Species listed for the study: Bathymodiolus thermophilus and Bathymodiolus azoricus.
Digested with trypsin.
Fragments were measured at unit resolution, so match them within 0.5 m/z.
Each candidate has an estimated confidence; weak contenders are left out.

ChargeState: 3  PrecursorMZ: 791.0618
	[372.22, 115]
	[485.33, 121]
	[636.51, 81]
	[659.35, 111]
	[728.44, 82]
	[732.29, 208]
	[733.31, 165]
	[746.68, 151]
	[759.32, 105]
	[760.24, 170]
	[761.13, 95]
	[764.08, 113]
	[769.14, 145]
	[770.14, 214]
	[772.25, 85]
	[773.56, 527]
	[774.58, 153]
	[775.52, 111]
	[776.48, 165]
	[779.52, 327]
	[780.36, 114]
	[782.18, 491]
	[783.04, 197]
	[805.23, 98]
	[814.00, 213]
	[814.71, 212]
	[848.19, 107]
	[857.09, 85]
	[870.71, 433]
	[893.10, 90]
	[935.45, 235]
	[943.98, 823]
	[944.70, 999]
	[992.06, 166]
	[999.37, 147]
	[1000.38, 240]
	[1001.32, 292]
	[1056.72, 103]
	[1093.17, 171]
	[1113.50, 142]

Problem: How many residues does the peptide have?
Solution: Its length is 21 residues.

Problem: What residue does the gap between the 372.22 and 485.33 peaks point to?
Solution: A residue mass of 113.08, that of leucine or isoleucine (L/I), matches the observed gap of 113.11.

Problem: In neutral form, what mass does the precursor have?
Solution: Neutral mass: 2370.164 Da; formula: (m/z − 1.00728) × 3.

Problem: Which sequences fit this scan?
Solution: VSNAIFIYDKDGNQM(ox)ANVDLK
Match probability: 0.99
Other candidates: n/a

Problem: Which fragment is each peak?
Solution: 943.98 y(16)++; 870.71 y(15)++; 1000.38 y(17)++; 814.00 y(14)++; 732.29 y(13)++; 1093.17 y(19)++; 999.37 b(18)++; 1113.50 b(20)++; 485.33 b(5); 372.22 b(4); 659.35 y(6); 1056.72 b(19)++; 857.09 b(15)++; 728.44 b(7)-NH3

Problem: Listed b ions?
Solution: b4, b5, b15, b18, b19 and b20.

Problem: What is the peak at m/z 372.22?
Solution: The annotation at m/z 372.22 is b(4), which stands for the first 4 residues (VSNA), charge 1+.

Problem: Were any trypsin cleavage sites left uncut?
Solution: No cut occurred after K10, so the count is 1.